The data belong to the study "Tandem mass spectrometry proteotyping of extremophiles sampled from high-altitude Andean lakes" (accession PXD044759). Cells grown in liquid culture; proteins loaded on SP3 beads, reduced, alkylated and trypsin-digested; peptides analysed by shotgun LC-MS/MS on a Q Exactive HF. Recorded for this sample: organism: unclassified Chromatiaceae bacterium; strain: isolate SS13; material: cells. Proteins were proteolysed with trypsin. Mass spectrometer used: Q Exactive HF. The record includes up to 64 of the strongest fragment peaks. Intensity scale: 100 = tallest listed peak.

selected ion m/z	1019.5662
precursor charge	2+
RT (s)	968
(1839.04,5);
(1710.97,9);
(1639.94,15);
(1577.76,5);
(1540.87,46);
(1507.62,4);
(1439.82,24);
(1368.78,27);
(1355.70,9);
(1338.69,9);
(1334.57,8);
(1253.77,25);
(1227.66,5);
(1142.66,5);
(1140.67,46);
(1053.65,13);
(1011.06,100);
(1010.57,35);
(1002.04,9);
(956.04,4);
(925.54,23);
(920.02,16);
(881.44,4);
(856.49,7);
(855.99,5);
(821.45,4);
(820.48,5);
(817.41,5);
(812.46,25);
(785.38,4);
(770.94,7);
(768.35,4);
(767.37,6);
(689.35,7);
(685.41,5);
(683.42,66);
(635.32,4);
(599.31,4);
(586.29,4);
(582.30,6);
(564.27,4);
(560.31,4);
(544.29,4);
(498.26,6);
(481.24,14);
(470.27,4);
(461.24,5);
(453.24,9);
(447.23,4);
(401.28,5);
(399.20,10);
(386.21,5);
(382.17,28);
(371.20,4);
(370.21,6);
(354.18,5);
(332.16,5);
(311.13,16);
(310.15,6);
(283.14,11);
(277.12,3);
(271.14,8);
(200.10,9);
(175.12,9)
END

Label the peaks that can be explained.
175.12	y1 +R
401.28	y3 +LI
683.42	y6 +PGQ
812.46	y7 +E
925.54	y8 +L
1053.65	y9 +K
1140.67	y10 +S
1253.77	y11 +I
1368.78	y12 +D
1439.82	y13 +A
1540.87	y14 +T
770.94	y14(2+)
1639.94	y15 +V
820.48	y15(2+)
1710.97	y16 +A
855.99	y16(2+)
1839.04	y18 +GA
920.02	y18(2+)
200.10	b2 +QA
399.20	b5 +GAA
498.26	b6 +V
599.31	b7 +T
785.38	b9 +AD
1355.70	b14
310.15	b4-18
311.13	b4-17
382.17	b5-17
481.24	b6-17
582.30	b7-17
767.37	b9-18
768.35	b9-17
881.44	b10-17
1338.69	b14-17
371.20	a5
470.27	a6
1010.57	parent-18(2+)
1011.06	parent-17(2+)
271.14	int AGAA
283.14	int PGQ
856.49	y16(2+) iso1

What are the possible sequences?
1. QAGAAVTADISKLEPGQLIR, 99%